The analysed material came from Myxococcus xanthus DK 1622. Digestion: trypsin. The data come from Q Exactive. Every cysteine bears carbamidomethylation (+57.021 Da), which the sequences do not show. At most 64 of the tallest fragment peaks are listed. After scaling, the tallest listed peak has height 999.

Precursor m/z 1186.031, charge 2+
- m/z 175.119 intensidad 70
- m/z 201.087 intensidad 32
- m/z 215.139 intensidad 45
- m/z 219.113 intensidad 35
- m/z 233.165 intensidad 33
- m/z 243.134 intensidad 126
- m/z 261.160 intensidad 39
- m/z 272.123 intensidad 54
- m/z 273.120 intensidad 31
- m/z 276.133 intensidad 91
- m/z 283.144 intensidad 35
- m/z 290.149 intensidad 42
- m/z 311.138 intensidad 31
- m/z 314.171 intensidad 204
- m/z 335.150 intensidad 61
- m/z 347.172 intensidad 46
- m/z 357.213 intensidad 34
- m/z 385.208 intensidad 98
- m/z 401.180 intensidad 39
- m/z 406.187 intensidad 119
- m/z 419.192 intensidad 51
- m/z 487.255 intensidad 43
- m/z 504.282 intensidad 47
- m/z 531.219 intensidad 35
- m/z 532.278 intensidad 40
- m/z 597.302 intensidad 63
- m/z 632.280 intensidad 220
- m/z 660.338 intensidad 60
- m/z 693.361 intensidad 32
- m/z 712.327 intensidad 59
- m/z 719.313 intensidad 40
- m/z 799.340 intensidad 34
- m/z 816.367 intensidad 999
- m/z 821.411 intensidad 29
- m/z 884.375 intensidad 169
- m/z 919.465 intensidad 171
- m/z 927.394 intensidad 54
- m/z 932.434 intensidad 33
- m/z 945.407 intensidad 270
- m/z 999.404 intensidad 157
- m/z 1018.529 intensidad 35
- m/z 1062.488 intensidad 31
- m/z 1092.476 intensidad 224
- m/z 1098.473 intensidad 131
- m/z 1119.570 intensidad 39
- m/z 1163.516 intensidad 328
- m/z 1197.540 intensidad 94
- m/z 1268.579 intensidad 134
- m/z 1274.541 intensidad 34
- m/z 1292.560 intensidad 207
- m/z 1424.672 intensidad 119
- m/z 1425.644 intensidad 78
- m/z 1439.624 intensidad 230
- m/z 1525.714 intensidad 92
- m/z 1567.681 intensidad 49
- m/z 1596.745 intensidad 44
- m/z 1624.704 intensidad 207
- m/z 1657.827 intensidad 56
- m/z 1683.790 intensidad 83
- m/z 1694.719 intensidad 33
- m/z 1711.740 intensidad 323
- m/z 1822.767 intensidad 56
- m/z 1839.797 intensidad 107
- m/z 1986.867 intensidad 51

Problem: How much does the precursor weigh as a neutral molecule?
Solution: 2370.047 Da, which is the difference m/z − 1.00728 multiplied by 2.

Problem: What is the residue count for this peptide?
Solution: Its length is 21 residues.

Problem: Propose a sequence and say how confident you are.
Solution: LEAAFQSGQFEAFEPSPEACR 0.90

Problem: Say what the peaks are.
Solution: {"y7": 816.367, "y10": 1163.516, "y15": 1711.740, "y8": 945.407, "y12": 1439.624, "y9": 1092.476, "y5": 632.280, "y11": 1292.560, "y14": 1624.704, "b3": 314.171, "b2": 243.134, "y3": 406.187, "y16": 1839.797, "b4": 385.208, "int. FQ": 276.133, "y1": 175.119, "y2": 335.150, "b6": 660.338, "y16-NH3": 1822.767, "y8-H2O": 927.394, "int. EAA": 272.123, "y17": 1986.867, "int. EAAF": 419.192, "y13": 1567.681, "a5": 504.282, "int. AFQ": 347.172, "a2": 215.139, "int. AAF": 290.149, "y6": 719.313, "b5": 532.278, "int. QSGQ": 401.180, "int. AF": 219.113, "y7-NH3": 799.340, "y11-H2O": 1274.541, "a4": 357.213, "y15-NH3": 1694.719, "int. EA": 201.087, "int. QSG": 273.120, "b10-NH3": 1062.488}